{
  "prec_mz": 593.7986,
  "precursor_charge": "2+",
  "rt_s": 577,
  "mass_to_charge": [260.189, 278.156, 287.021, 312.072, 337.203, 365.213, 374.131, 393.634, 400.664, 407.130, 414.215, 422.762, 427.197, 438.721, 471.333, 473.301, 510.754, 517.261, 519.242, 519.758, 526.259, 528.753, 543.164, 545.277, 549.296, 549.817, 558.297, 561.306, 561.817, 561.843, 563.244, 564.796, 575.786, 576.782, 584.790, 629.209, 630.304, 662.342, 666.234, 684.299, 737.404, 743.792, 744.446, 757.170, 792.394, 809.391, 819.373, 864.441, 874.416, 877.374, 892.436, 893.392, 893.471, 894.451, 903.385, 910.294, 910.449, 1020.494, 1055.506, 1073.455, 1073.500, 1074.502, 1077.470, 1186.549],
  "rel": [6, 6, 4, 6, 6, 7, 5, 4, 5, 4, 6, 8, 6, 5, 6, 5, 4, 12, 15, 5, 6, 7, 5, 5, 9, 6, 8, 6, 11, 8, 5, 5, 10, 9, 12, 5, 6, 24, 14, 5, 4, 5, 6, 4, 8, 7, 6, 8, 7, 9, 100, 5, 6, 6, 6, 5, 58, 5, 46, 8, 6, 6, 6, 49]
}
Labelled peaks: -
Best hit: none found

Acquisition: The enzyme used for digestion was trypsin. Spectra were recorded on timsTOF Pro using CID fragmentation.